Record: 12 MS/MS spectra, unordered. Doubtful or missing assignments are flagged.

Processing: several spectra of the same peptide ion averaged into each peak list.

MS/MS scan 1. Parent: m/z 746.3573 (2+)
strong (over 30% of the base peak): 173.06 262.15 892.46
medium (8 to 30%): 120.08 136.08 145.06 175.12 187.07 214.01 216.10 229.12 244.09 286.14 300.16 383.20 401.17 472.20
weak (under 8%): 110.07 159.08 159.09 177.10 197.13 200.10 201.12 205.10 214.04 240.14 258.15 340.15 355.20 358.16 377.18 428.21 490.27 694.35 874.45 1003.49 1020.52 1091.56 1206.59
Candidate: [+43.0058]-ELDAQPTGFLDSR - 99%
Molecular formula: C63H98N18O24
Monoisotopic mass: 1490.7001 Da
Peak assignments: {"175.12": "y1", "262.15": "y2", "377.18": "y3", "490.27": "y4", "694.35": "y6", "892.46": "y8", "1020.52": "y9", "1091.56": "y10", "1206.59": "y11", "173.06": "b1", "286.14": "b2", "401.17": "b3", "472.20": "b4", "874.45": "y8-H2O", "1003.49": "y9-NH3", "145.06": "a1", "258.15": "a2", "159.08": "internal-TG", "177.10": "internal-GF-CO", "187.07": "internal-DA", "200.10": "internal-AQ", "201.12": "internal-LD-CO", "205.10": "internal-GF", "229.12": "internal-LD", "300.16": "internal-LDA", "428.21": "internal-LDAQ", "120.08": "imm F"}

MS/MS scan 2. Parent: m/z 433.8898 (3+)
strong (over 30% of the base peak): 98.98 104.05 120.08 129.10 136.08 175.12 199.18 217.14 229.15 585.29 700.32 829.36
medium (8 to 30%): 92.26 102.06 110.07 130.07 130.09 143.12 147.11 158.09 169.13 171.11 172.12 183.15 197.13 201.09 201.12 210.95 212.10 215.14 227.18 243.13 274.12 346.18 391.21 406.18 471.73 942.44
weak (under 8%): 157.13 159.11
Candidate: LLMLEDGHCLR - 99%
Molecular formula: C55H94N16O16S2
Monoisotopic mass: 1298.6475 Da
Peak assignments: {"175.12": "y1", "391.21": "y3", "585.29": "y5", "700.32": "y6", "829.36": "y7", "942.44": "y8", "471.73": "y8^2+", "227.18": "b2", "158.09": "y1-NH3", "406.18": "y7-H2O^2+", "199.18": "a2", "102.06": "imm E", "104.05": "imm M", "110.07": "imm H"}

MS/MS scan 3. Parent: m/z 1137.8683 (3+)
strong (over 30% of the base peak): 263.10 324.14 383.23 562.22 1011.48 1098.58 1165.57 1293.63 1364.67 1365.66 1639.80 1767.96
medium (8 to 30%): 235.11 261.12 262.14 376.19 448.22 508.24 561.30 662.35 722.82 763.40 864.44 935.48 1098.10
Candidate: DFIQKNYTPYEGDESFLAGATEATTTLWDK - 90%
Molecular formula: C154H223N35O53
Monoisotopic mass: 3410.5830 Da
Peak assignments: {"262.14": "y2", "448.22": "y3", "561.30": "y4", "662.35": "y5", "763.40": "y6", "864.44": "y7", "935.48": "y8", "1165.57": "y10", "1293.63": "y12", "1364.67": "y13", "263.10": "b2", "376.19": "b3", "235.11": "a2", "261.12": "internal-PY", "562.22": "internal-PYEGD", "1365.66": "y13 M+1"}

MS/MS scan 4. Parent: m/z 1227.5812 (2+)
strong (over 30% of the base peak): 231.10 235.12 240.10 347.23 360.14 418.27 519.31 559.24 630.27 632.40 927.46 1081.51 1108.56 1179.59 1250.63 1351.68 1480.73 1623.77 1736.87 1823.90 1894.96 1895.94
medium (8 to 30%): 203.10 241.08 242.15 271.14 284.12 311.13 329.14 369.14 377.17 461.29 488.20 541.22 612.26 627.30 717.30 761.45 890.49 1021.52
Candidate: TEQ[+0.9840]QAASLEETAASM[+15.9949]EQLTATVK - 85%
Molecular formula: C100H168N26O43S
Monoisotopic mass: 2453.1479 Da
Peak assignments: {"347.23": "y3", "418.27": "y4", "519.31": "y5", "632.40": "y6", "1895.94": "y18", "231.10": "b2", "360.14": "b3", "488.20": "b4", "559.24": "b5", "630.27": "b6", "717.30": "b7", "541.22": "b5-H2O", "612.26": "b6-H2O", "203.10": "a2", "271.14": "internal-QAA", "329.14": "internal-Q[+0.9840]QA"}

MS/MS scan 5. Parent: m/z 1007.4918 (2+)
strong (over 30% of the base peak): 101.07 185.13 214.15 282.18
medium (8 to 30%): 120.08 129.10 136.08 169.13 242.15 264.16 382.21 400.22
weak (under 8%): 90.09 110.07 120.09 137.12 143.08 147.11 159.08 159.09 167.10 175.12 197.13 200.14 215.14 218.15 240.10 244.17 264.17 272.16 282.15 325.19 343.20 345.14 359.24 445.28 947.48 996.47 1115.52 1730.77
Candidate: [+58.0055]-AITGIFFGSDTGNTENIAK - 60%
Peak assignments: {"147.11": "y1", "218.15": "y2", "445.28": "y4", "947.48": "y9", "129.10": "y1-H2O", "200.14": "y2-H2O", "215.14": "a2", "120.08": "imm F"}

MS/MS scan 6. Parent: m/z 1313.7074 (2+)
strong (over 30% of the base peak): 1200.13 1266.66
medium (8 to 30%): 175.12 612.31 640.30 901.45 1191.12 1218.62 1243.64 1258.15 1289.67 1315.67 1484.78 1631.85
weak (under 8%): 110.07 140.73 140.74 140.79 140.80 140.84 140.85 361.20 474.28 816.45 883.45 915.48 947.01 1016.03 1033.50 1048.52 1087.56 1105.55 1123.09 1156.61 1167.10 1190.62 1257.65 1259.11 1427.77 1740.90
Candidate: VKSISASGHKFGLAPLGC[+57.0215]GWVIWR - 90%
Molecular formula: C122H188N34O29S
Monoisotopic mass: 2625.4002 Da
Peak assignments: {"175.12": "y1", "361.20": "y2", "474.28": "y3", "816.45": "y6", "1033.50": "y8", "1243.64": "y10", "1427.77": "y12", "1484.78": "y13", "1631.85": "y14", "1156.61": "y21^2+", "1200.13": "y22^2+", "1191.12": "y22-H2O^2+", "110.07": "imm H"}

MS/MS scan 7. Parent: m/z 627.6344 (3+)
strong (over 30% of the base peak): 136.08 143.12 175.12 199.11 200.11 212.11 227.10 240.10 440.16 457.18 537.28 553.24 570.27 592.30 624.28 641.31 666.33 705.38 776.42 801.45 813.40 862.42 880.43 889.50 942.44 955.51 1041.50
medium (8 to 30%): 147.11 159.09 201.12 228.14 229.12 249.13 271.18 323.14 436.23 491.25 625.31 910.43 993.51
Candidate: [+57.0215]-NGNNLAAQVEFETFNR - 99%
Molecular formula: C80H121N25O28
Monoisotopic mass: 1879.8813 Da
Peak assignments: {"175.12": "y1", "436.23": "y3", "537.28": "y4", "666.33": "y5", "813.40": "y6", "942.44": "y7", "1041.50": "y8", "457.18": "b4", "570.27": "b5", "641.31": "b6", "440.16": "b4-NH3", "553.24": "b5-NH3", "624.28": "b6-NH3", "200.11": "internal-AQ", "201.12": "internal-VE-CO", "228.14": "internal-NL", "229.12": "internal-VE", "249.13": "internal-TF"}

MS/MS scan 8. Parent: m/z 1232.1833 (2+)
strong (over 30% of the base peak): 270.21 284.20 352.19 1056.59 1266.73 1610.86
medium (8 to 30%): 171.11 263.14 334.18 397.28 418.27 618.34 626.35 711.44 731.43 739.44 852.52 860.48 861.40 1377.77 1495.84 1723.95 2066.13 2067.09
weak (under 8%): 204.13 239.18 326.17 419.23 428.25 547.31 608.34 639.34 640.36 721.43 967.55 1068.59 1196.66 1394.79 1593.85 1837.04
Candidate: AVLLGGDILDTQ[+0.9840]PLPVELAETLGK - 99%
Molecular formula: C111H187N25O37
Monoisotopic mass: 2462.3520 Da
Peak assignments: {"204.13": "y2", "418.27": "y4", "547.31": "y5", "618.34": "y6", "731.43": "y7", "860.48": "y8", "1056.59": "y10", "1266.73": "y12", "2067.09": "y20", "1196.66": "y23^2+", "171.11": "b2", "284.20": "b3", "397.28": "b4", "626.35": "b7", "739.44": "b8", "852.52": "b9", "967.55": "b10", "1068.59": "b11", "1377.77": "y13-H2O", "1593.85": "y15-H2O", "608.34": "b7-H2O", "721.43": "b8-H2O", "711.44": "a8", "326.17": "internal-PVE", "639.34": "internal-PVELAE"}

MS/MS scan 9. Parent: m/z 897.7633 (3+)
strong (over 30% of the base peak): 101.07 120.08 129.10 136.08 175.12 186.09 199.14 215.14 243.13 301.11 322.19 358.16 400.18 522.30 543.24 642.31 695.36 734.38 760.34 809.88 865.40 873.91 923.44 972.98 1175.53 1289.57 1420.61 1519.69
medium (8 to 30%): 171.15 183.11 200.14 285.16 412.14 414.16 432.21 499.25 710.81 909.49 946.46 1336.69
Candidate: LEDGQVVVQVVMNNDM[+57.0215]EPDSIFR - 65%; or LEDGQVVVQVVM[+57.0215]NNDMEPDSIFR - 20%
The site of the modification is ambiguous.
Peak assignments (best match): {"175.12": "y1", "322.19": "y2", "522.30": "y4", "734.38": "y6", "243.13": "b2", "358.16": "b3", "543.24": "b5", "642.31": "b6", "215.14": "a2", "285.16": "internal-GQV", "301.11": "internal-DGQ", "400.18": "internal-DGQV", "101.07": "imm Q", "120.08": "imm F"}

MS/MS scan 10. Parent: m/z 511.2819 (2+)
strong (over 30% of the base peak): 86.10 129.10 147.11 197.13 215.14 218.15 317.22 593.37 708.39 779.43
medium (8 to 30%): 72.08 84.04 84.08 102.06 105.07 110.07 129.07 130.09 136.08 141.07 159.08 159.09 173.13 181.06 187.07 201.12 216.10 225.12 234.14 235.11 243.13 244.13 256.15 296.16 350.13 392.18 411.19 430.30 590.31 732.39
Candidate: ELADYLVAK - 99%
Molecular formula: C47H76N10O15
Monoisotopic mass: 1020.5492 Da
Peak assignments: {"147.11": "y1", "218.15": "y2", "317.22": "y3", "430.30": "y4", "593.37": "y5", "708.39": "y6", "779.43": "y7", "243.13": "b2", "129.10": "y1-H2O", "130.09": "y1-NH3", "201.12": "y2-NH3", "225.12": "b2-H2O", "296.16": "b3-H2O", "411.19": "b4-H2O", "102.06": "a1", "215.14": "a2", "159.08": "internal-AD-CO", "187.07": "internal-AD", "350.13": "internal-ADY", "392.18": "internal-DYL", "72.08": "imm V", "84.04": "imm E-H2O", "84.08": "imm K-NH3", "86.10": "imm L/I", "136.08": "imm Y"}

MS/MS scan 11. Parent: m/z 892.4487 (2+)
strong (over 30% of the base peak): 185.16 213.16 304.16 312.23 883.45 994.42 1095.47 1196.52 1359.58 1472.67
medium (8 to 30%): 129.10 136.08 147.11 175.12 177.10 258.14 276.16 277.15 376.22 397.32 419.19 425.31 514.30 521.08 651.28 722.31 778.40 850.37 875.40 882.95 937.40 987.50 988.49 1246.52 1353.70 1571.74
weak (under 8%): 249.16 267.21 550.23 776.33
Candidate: Q[+0.9840]PGFPEHVLPEYLEK - 90%
Molecular formula: C84H122N18O25
Monoisotopic mass: 1782.8829 Da
Peak assignments: {"147.11": "y1", "276.16": "y2", "778.40": "y6", "1353.70": "y11", "129.10": "y1-H2O", "258.14": "y2-H2O", "776.33": "b7-H2O", "875.40": "b8-H2O", "988.49": "b9-H2O", "883.45": "precursor-H2O^2+", "136.08": "imm Y"}

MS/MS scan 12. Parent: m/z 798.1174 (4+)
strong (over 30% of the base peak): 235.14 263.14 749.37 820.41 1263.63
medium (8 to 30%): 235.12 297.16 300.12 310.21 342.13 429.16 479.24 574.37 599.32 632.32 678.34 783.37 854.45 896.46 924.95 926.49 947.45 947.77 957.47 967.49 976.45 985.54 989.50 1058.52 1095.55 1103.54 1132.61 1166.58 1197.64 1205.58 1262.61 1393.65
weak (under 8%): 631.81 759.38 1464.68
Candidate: YVSPDEFDEMKAEALAMGFTHAACGPFVR - 90%
Molecular formula: C142H209N35O43S3
Monoisotopic mass: 3188.4406 Da
Peak assignments: {"678.34": "y6", "749.37": "y7", "820.41": "y8", "957.47": "y9", "479.24": "y9^2+", "1058.52": "y10", "1205.58": "y11", "1262.61": "y12", "631.81": "y12^2+", "1393.65": "y13", "1464.68": "y14", "924.95": "y18^2+", "976.45": "y27^3+", "263.14": "b2", "235.14": "a2", "300.12": "internal-SPD", "342.13": "internal-PDE", "429.16": "internal-SPDE"}

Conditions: Source species: Escherichia coli. The fragmentation method was HCD.